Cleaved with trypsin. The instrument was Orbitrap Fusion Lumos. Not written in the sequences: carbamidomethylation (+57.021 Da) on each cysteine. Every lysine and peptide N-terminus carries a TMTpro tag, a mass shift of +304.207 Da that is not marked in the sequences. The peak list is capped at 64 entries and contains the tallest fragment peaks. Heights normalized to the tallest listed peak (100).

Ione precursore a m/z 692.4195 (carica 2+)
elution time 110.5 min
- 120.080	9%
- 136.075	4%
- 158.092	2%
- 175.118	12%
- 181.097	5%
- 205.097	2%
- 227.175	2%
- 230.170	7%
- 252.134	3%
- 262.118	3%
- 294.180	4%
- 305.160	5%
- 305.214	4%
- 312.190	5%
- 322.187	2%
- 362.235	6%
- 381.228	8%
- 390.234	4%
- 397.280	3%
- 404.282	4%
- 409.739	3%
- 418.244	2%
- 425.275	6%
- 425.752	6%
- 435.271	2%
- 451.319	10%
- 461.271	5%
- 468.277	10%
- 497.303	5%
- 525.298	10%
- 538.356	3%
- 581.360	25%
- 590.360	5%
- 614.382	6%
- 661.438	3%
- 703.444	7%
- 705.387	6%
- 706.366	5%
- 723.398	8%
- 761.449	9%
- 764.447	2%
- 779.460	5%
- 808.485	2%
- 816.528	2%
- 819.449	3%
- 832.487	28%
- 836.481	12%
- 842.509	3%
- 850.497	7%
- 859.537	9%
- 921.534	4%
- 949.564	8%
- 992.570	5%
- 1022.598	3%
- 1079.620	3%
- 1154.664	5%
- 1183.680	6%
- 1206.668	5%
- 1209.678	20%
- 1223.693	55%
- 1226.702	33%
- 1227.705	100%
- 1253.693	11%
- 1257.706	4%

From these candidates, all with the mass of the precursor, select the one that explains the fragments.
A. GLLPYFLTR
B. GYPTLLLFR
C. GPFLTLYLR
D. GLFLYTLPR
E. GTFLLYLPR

Answer: B (GYPTLLLFR). Totals of matched b and y ions: 3 for A, 11 for B, 3 for C, 3 for D and 3 for E.

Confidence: 99%
Ions assigned:
m/z 175.12: y1
m/z 836.48: b5
m/z 525.30: b2
m/z 120.08: immonium F
m/z 859.54: y7
m/z 723.40: b4
m/z 949.56: b6
m/z 705.39: b4-H2O
m/z 362.24: b1
m/z 305.16: y2-NH3
m/z 497.30: a2
m/z 305.21: whole tag
m/z 136.08: immonium Y
m/z 1022.60: y8
m/z 661.44: y5
m/z 842.51: y7-NH3
m/z 435.27: y3
m/z 808.49: a5
m/z 418.24: y3-NH3
m/z 322.19: y2
m/z 158.09: y1-NH3